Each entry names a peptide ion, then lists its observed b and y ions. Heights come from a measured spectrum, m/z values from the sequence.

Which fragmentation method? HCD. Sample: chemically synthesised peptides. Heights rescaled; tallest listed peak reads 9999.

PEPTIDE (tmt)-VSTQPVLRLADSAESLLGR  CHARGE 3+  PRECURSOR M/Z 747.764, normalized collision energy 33
mz 175.119, h 2500, id y1
mz 232.140, h 500, id y2
mz 329.239, h 1800, id b1
mz 416.271, h 600, id b2
mz 458.309, h 200, id y4
mz 517.318, h 700, id b3
mz 545.341, h 1999, id y5
mz 555.845, h 1700, id b8^2
mz 612.387, h 300, id b9^2
mz 644.354, h 400, id y12^2
mz 645.377, h 4499, id b4
mz 647.906, h 400, id b10^2
mz 674.383, h 400, id y6
mz 700.896, h 300, id y13^2
mz 705.419, h 9999, id b11^2
mz 742.430, h 1300, id b5
mz 745.420, h 500, id y7
mz 748.935, h 800, id b12^2
mz 784.454, h 1200, id b13^2
mz 798.957, h 1100, id y15^2
mz 832.452, h 7699, id y8
mz 841.498, h 1400, id b6
mz 848.975, h 2600, id b14^2
mz 862.986, h 400, id y16^2
mz 892.491, h 3300, id b15^2
mz 913.510, h 700, id y17^2
mz 947.479, h 1500, id y9
mz 949.033, h 2199, id b16^2
mz 954.582, h 500, id b7
mz 957.026, h 3401, id y18^2
mz 1005.575, h 800, id b17^2
mz 1018.516, h 1800, id y10
mz 1034.086, h 1300, id b18^2
mz 1131.600, h 1700, id y11

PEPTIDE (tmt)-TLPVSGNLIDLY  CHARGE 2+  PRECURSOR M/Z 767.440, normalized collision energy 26
mz 182.081, h 658, id y1
mz 295.165, h 1711, id y2
mz 331.218, h 263, id b1
mz 410.192, h 395, id y3
mz 444.302, h 2895, id b2
mz 523.276, h 263, id y4
mz 636.360, h 132, id y5
mz 640.423, h 7898, id b4
mz 727.455, h 2500, id b5
mz 784.477, h 1579, id b6
mz 898.520, h 9999, id b7
mz 1011.604, h 6449, id b8
mz 1090.578, h 263, id y10
mz 1124.688, h 4081, id b9
mz 1239.715, h 6844, id b10
mz 1352.799, h 132, id b11

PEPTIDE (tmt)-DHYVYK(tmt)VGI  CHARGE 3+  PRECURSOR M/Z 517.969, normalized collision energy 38
mz 132.102, h 200, id y1
mz 189.123, h 500, id y2
mz 241.632, h 1400, id b2^2
mz 288.192, h 100, id y3
mz 323.163, h 3899, id b3^2
mz 345.197, h 1600, id b1
mz 372.698, h 1700, id b4^2
mz 482.256, h 9999, id b2
mz 632.858, h 1200, id b6^2
mz 645.319, h 2500, id b3
mz 645.450, h 1300, id y4
mz 710.903, h 200, id b8^2
mz 744.388, h 800, id b4
mz 808.513, h 2099, id y5
mz 907.581, h 400, id y6

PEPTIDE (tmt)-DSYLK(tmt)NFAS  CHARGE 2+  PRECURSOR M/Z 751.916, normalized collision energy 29
mz 345.197, h 5497, id b1
mz 432.229, h 1700, id b2
mz 533.321, h 3601, id b5^2
mz 590.342, h 5698, id b6^2
mz 595.292, h 1800, id b3
mz 663.877, h 8398, id b7^2
mz 699.395, h 9999, id b8^2
mz 795.456, h 1300, id y5
mz 908.540, h 900, id y6
mz 1071.604, h 500, id y7
mz 1158.636, h 1100, id y8

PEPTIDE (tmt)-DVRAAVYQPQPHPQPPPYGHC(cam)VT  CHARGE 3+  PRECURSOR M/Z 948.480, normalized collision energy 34
mz 110.071, h 6801, id H immonium
mz 300.687, h 200, id b3^2
mz 345.197, h 4799, id b1
mz 371.724, h 400, id b5^2
mz 379.165, h 1000, id y3
mz 421.258, h 400, id b6^2
mz 444.266, h 300, id b2
mz 502.790, h 1000, id b7^2
mz 516.224, h 1400, id y4
mz 566.819, h 5698, id b8^2
mz 573.245, h 700, id y5
mz 600.367, h 400, id b3
mz 615.346, h 2099, id b9^2
mz 679.375, h 9999, id b10^2
mz 727.901, h 1000, id b11^2
mz 796.431, h 6201, id b12^2
mz 833.361, h 1500, id y7
mz 841.509, h 500, id b6
mz 844.957, h 800, id b13^2
mz 908.986, h 4499, id b14^2
mz 930.414, h 2400, id y8
mz 1004.573, h 700, id b7
mz 1027.467, h 6201, id y9
mz 1132.631, h 2500, id b8
mz 1136.097, h 700, id b18^2
mz 1164.608, h 800, id b19^2
mz 1252.578, h 600, id y11
mz 1357.743, h 2199, id b10
mz 1591.854, h 1000, id b12

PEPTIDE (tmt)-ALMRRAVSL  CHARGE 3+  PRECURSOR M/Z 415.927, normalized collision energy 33
mz 132.102, h 7997, id y1
mz 219.134, h 9999, id y2
mz 301.207, h 3999, id b1
mz 414.291, h 3999, id b2
mz 545.332, h 7997, id b3

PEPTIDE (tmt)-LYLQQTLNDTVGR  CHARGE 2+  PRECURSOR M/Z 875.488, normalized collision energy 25
mz 175.119, h 1300, id y1
mz 232.140, h 1200, id y2
mz 331.209, h 600, id y3
mz 343.254, h 7997, id b1
mz 432.257, h 9999, id y4
mz 506.318, h 4399, id b2
mz 547.283, h 700, id y5
mz 619.402, h 3701, id b3
mz 661.326, h 1100, id y6
mz 747.460, h 2600, id b4
mz 774.410, h 1000, id y7
mz 976.567, h 1100, id b6
mz 1003.517, h 1700, id y9
mz 1089.651, h 1100, id b7
mz 1131.575, h 2199, id y10
mz 1203.693, h 500, id b8
mz 1244.659, h 2099, id y11
mz 1318.720, h 3701, id b9
mz 1407.723, h 3501, id y12
mz 1419.768, h 400, id b10
mz 1518.837, h 300, id b11
mz 1575.858, h 500, id b12

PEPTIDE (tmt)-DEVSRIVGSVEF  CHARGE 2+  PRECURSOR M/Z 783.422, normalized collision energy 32
mz 166.086, h 909, id y1
mz 295.129, h 454, id y2
mz 345.197, h 2273, id b1
mz 465.266, h 454, id b6^2
mz 474.240, h 1817, id b2
mz 514.801, h 1363, id b7^2
mz 543.311, h 454, id b8^2
mz 573.308, h 1363, id b3
mz 586.827, h 2273, id b9^2
mz 636.361, h 2273, id b10^2
mz 660.340, h 454, id b4
mz 700.883, h 9999, id b11^2
mz 993.536, h 909, id y9
mz 1028.594, h 454, id b7
mz 1092.605, h 1363, id y10
mz 1172.647, h 909, id b9
mz 1221.647, h 2727, id y11
mz 1271.716, h 454, id b10